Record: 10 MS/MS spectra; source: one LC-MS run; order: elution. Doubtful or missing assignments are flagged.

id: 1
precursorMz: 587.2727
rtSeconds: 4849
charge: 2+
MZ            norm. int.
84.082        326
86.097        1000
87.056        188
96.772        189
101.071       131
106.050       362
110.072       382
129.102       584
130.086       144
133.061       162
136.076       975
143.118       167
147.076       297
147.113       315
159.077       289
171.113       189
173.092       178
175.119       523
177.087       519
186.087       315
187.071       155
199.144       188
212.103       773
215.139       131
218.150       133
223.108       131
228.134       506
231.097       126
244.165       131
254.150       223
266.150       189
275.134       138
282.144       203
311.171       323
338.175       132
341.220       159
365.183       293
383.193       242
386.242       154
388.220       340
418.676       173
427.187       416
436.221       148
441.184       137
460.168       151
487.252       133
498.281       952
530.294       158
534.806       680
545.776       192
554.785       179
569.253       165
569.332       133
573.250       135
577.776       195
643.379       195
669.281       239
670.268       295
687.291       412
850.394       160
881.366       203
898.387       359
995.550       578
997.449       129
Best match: LNTDENPNVAS
ID confidence: 99%
Formula: C47H76N14O21; Theoretical neutral mass: 1172.5309 Da; Mass error: -0.1 ppm; Neutral mass: 1172.531 Da
Labelled peaks: {"86.097": "Imm-L/I", "87.056": "Imm-N", "106.050": "y1", "159.077": "y2-H2O", "177.087": "y2", "228.134": "b2", "311.171": "b3-H2O", "427.187": "b4-NH3", "460.168": "internal-NTDE", "487.252": "y5", "573.250": "b5", "669.281": "b6-H2O", "670.268": "b6-NH3", "687.291": "b6", "881.366": "b8-NH3", "898.387": "b8", "997.449": "b9"}

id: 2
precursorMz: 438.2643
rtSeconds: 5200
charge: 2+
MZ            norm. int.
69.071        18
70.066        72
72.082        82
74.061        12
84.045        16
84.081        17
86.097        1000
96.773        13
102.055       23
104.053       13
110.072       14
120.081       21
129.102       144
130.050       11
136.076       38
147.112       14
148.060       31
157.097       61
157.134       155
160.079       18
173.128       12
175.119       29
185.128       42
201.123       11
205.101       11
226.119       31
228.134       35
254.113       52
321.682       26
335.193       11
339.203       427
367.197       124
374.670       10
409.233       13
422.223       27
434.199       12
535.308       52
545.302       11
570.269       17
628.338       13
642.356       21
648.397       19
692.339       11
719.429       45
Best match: GVAIISTSK
ID confidence: 90%
Formula: C38H70N10O13; Theoretical neutral mass: 874.5124 Da; Mass error: +1.9 ppm; Neutral mass: 874.514 Da
Labelled peaks: {"72.082": "Imm-V", "74.061": "Imm-T", "84.081": "Imm-K-NH3", "86.097": "Imm-L/I", "129.102": "a2", "147.112": "y1", "157.097": "b2", "157.134": "internal-AI-CO", "173.128": "internal-IS-CO", "185.128": "internal-AI", "201.123": "internal-IS", "228.134": "b3", "335.193": "y3", "422.223": "y4", "535.308": "y5", "648.397": "y6", "719.429": "y7"}

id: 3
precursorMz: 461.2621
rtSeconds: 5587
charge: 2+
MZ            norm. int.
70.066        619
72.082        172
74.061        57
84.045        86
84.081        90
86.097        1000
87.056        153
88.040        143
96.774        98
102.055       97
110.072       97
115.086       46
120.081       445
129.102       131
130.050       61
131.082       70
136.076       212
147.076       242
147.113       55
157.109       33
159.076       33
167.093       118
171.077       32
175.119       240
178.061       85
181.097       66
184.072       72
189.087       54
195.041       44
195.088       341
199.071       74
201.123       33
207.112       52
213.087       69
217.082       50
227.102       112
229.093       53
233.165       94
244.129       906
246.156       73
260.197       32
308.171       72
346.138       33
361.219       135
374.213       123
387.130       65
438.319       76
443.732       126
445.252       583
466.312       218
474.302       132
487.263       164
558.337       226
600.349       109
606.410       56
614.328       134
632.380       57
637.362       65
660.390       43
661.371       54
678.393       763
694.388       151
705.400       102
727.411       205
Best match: RPVLPDPQ
ID confidence: 40%
Neutral mass: 920.510 Da
Labelled peaks: {"70.066": "Imm-P", "72.082": "Imm-V", "84.045": "Imm-Q-NH3", "86.097": "Imm-L/I", "88.040": "Imm-D", "130.050": "y1-NH3", "147.076": "y1", "213.087": "internal-PD", "227.102": "y2-NH3", "244.129": "y2", "438.319": "a4", "466.312": "b4", "660.390": "b6-H2O", "661.371": "b6-NH3", "678.393": "b6"}

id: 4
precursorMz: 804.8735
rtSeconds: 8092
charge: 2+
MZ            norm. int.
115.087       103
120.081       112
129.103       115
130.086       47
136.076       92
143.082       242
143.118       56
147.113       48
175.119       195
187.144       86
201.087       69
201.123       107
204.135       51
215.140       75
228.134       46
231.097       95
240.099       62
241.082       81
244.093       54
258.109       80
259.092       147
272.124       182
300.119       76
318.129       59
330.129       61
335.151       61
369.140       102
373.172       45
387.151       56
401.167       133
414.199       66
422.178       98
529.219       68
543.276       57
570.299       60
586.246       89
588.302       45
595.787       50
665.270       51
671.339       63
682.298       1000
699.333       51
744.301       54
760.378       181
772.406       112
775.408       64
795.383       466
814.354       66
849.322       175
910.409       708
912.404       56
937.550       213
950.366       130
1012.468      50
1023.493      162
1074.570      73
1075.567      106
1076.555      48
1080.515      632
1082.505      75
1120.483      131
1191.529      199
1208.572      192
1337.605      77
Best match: AAEEQGIDLPYSC[+57.0215]R
ID confidence: 99%
Formula: C67H105N19O25S; Theoretical neutral mass: 1607.7250 Da; Mass error: +4.6 ppm; Neutral mass: 1607.732 Da
Labelled peaks: {"115.087": "a2", "136.076": "Imm-Y", "143.082": "b2", "175.119": "y1", "201.087": "internal-AE", "231.097": "internal-EE-CO", "240.099": "internal-EQ-H2O", "241.082": "internal-EE-H2O", "258.109": "internal-EQ", "259.092": "internal-EE", "272.124": "b3", "330.129": "internal-AEE", "335.151": "y2", "369.140": "internal-EEQ-H2O", "373.172": "a4", "387.151": "internal-EEQ", "401.167": "b4", "414.199": "internal-QGID", "422.178": "y3", "529.219": "b5", "586.246": "b6", "595.787": "y10-H2O++", "665.270": "y5-NH3", "671.339": "a7", "682.298": "y5", "699.333": "b7", "795.383": "y6", "814.354": "b8", "910.409": "y7", "1023.493": "y8", "1080.515": "y9", "1208.572": "y10", "1337.605": "y11"}

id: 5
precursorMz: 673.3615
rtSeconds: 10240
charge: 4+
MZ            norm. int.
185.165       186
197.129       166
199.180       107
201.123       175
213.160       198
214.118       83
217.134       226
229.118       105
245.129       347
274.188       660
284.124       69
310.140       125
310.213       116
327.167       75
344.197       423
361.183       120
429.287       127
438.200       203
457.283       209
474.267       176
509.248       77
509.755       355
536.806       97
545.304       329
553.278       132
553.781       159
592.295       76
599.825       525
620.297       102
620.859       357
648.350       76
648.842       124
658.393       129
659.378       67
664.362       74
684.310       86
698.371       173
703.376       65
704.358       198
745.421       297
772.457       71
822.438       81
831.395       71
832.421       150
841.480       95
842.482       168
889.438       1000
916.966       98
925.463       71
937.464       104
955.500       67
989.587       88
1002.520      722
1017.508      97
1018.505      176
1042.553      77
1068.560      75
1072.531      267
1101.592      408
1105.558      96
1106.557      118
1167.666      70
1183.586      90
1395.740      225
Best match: LVDPEGQHAHVLVPPDQLSLAIGRE
ID confidence: 99%
Formula: C119H192N34O37; Theoretical neutral mass: 2689.4188 Da; Mass error: -0.7 ppm; Neutral mass: 2689.417 Da
Labelled peaks: {"185.165": "a2", "213.160": "b2", "284.124": "internal-PEG", "310.140": "internal-PPD", "310.213": "internal-LVP", "361.183": "y3", "438.200": "internal-PPDQ", "474.267": "y4", "545.304": "y5", "592.295": "b11++", "599.825": "y11++", "648.350": "y12++", "648.842": "b12++", "658.393": "y6", "698.371": "b13++", "745.421": "y7", "841.480": "y8-NH3", "916.966": "b17++", "1101.592": "y10", "1183.586": "b11", "1395.740": "b13"}

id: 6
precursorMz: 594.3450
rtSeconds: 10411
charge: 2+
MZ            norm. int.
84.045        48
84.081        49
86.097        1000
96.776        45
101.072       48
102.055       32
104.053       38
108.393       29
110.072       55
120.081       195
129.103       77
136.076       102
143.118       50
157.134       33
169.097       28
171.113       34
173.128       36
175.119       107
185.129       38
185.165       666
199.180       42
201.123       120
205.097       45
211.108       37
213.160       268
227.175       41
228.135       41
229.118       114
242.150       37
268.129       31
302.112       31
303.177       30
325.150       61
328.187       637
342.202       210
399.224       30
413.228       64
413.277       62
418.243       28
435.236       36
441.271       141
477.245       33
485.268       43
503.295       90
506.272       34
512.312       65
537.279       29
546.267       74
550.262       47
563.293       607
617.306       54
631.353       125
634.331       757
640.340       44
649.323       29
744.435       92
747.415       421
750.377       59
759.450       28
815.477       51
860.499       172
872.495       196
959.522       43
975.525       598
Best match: VIDLLAPYRQ
ID confidence: 99%
Formula: C55H90N14O15; Theoretical neutral mass: 1186.6710 Da; Mass error: +3.7 ppm; Neutral mass: 1186.675 Da
Labelled peaks: {"84.045": "Imm-Q-NH3", "86.097": "Imm-L/I", "101.072": "Imm-Q", "136.076": "Imm-Y", "157.134": "internal-LA-CO", "169.097": "internal-AP", "185.129": "internal-LA", "185.165": "a2", "199.180": "internal-LL-CO", "201.123": "internal-ID-CO", "213.160": "b2", "227.175": "internal-LL", "229.118": "internal-ID", "303.177": "y2", "328.187": "b3", "342.202": "internal-IDL", "413.277": "a4", "441.271": "b4", "546.267": "y4-NH3", "563.293": "y4", "617.306": "y5-NH3", "634.331": "y5", "747.415": "y6", "860.499": "y7", "975.525": "y8"}

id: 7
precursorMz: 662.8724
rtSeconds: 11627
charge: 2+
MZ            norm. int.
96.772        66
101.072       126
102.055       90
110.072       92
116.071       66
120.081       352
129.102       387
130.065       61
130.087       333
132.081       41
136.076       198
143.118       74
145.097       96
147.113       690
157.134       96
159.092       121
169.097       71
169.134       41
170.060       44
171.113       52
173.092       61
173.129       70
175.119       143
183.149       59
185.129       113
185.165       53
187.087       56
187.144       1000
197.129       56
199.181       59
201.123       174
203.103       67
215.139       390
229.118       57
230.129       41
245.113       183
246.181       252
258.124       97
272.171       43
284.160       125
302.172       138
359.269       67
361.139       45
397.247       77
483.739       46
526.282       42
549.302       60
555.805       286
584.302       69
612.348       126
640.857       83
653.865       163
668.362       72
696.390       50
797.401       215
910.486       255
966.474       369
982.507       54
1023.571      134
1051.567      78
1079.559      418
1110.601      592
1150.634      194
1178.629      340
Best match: TLSLLEASELVK with a sodium ion in place of a proton (+21.982 Da); the site is not settled
ID confidence: 90%
Neutral mass: 1323.730 Da
Labelled peaks: {"102.055": "Imm-E", "129.102": "y1-H2O", "130.087": "y1-NH3", "147.113": "y1", "173.129": "internal-LS-CO", "187.144": "a2", "197.129": "b2-H2O", "201.123": "internal-LS", "215.139": "b2", "246.181": "y2", "284.160": "b3-H2O", "302.172": "b3", "359.269": "y3", "397.247": "b4-H2O", "555.805": "y10++", "612.348": "y11++", "653.865": "precursor-H2O++", "668.362": "y6", "797.401": "y7", "910.486": "y8", "966.474": "b9", "1023.571": "y9", "1051.567": "a10", "1079.559": "b10", "1110.601": "y10", "1150.634": "a11", "1178.629": "b11"}

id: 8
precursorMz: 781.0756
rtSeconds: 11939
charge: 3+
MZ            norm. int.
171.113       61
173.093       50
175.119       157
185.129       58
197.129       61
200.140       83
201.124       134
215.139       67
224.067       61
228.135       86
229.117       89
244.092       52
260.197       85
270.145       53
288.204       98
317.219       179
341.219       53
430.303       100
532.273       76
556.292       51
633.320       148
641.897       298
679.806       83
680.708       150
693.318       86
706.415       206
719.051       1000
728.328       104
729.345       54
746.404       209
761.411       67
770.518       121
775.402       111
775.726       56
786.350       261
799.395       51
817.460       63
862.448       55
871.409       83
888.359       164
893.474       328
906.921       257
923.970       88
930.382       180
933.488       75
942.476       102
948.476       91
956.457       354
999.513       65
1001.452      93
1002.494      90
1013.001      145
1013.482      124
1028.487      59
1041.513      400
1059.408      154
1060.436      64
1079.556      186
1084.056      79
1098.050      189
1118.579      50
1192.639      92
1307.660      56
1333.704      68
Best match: ADDREEVDQ[+0.9840]LRAGDLGAVLGLK
ID confidence: 90%
Formula: C98H165N29O37; Theoretical neutral mass: 2340.1921 Da; Mass error: +5.5 ppm; Neutral mass: 2340.205 Da
Labelled peaks: {"228.135": "internal-GAV", "244.092": "internal-AGD", "260.197": "y2", "317.219": "y3", "341.219": "internal-LGAV", "430.303": "y4", "641.897": "y13++", "680.708": "y19+++", "706.415": "y14++", "719.051": "y20+++", "770.518": "y8", "775.402": "precursor-NH3+++", "786.350": "b14++", "871.409": "b16++", "906.921": "b17++", "930.382": "b8", "956.457": "b18++", "1013.001": "b19++", "1041.513": "b20++", "1098.050": "b21++"}

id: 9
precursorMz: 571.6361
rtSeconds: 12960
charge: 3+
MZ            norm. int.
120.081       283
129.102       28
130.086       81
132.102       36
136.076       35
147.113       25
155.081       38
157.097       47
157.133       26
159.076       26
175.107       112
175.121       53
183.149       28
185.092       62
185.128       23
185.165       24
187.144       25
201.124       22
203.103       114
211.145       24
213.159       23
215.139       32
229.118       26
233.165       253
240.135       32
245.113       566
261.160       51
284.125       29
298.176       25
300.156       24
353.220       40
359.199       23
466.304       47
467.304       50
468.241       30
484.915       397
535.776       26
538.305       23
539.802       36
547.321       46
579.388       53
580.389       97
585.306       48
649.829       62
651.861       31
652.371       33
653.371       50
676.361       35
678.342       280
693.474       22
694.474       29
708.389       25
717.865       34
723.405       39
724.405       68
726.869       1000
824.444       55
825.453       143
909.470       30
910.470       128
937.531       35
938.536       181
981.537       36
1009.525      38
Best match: FLPGEVTSAIETSLAR with a sodium ion in place of a proton (+21.982 Da); the site is not settled
ID confidence: 35%
Neutral mass: 1711.886 Da
Labelled peaks: {"120.081": "Imm-F", "175.121": "y1", "233.165": "a2", "261.160": "b2", "284.125": "internal-PGE", "484.915": "y14+++", "535.776": "y10++", "547.321": "y5", "585.306": "y11++", "649.829": "y12++", "678.342": "y13++", "717.865": "y14-H2O++", "726.869": "y14++"}

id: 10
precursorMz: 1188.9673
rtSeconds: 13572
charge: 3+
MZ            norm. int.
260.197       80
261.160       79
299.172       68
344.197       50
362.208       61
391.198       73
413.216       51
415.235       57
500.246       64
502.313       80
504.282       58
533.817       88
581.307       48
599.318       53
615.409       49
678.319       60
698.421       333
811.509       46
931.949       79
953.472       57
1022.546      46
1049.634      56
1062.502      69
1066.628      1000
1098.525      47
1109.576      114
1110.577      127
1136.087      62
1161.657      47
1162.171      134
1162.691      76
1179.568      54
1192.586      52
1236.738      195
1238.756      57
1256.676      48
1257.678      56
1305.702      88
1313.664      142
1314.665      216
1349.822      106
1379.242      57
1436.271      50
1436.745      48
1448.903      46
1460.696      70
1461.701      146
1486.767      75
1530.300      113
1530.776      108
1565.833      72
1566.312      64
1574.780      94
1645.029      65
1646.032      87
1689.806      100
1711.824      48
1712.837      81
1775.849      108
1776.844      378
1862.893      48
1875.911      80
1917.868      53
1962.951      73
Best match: IFSNASTEFGADPNTHIDPVVLGLPGTLPVLNQK picked at isotope +3
ID confidence: 85%
Formula: C161H253N41O50; Theoretical neutral mass: 3560.8515 Da; Neutral mass: 3563.880 Da (M+3 peak)
Labelled peaks: {"261.160": "b2", "533.817": "y10++", "678.319": "internal-PNTHID", "698.421": "y6", "811.509": "y7", "1066.628": "y10", "1098.525": "b21-NH3++", "1161.657": "y22++", "1162.691": "y11-NH3", "1236.738": "y12", "1349.822": "y13", "1448.903": "y14", "1530.776": "b30++", "1645.029": "y16", "1646.032": "y16 13C", "1917.868": "b18"}

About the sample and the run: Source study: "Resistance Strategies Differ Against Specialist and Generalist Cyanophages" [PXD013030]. Sample details: organism: Synechococcus; treatment: cyanophage infection. Protease: trypsin. Tandem mass spectra were obtained on Q Exactive by means of HCD fragmentation.